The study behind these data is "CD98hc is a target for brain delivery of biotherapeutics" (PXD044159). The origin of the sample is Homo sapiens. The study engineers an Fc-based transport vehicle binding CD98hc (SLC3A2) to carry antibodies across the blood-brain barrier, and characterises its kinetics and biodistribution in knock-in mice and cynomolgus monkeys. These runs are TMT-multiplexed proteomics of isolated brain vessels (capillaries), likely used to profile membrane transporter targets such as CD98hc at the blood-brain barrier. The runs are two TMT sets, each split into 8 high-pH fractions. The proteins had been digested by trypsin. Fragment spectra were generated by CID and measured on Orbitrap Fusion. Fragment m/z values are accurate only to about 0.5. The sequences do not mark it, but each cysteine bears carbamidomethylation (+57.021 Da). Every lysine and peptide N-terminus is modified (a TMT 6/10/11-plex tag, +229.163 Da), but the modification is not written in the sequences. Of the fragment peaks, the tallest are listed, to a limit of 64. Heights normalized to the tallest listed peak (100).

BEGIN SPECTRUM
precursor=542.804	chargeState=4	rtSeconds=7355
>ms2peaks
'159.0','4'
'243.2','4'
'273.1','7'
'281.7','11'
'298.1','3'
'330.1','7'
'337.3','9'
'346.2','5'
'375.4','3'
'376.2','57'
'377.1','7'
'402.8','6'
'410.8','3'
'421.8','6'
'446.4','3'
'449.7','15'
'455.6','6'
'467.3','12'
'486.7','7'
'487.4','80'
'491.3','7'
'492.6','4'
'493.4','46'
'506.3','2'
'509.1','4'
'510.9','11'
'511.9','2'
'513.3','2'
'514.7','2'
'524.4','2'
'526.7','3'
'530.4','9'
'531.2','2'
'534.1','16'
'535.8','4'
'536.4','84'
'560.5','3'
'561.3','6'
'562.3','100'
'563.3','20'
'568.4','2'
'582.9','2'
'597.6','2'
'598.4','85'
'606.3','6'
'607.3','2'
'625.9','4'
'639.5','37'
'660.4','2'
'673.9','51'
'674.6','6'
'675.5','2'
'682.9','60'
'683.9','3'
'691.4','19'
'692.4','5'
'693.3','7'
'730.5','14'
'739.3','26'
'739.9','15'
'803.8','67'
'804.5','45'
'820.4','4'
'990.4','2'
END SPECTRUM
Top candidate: CLIHDGAAPISLEWK (confidence 99%)
Bond coverage: 7 of 14; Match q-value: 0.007; Species: Homo sapiens
Annotated peaks:
- 376.2: y1
- 562.3: y2
- 281.7: y2++
- 691.4: y3
- 346.2: y3++
- 804.5: y4
- 402.8: y4++
- 446.4: y5++
- 534.1: b8++
- 582.9: b9++
- 639.5: b10++
- 682.9: b11++
- 739.3: b12++
- 803.8: b13++
- 598.4: b3-H2O
- 673.9: b11-H2O++
- 730.5: b12-H2O++
- 159.0: imm. W
- 377.1: y1 13C
- 563.3: y2 13C
- 692.4: y3 13C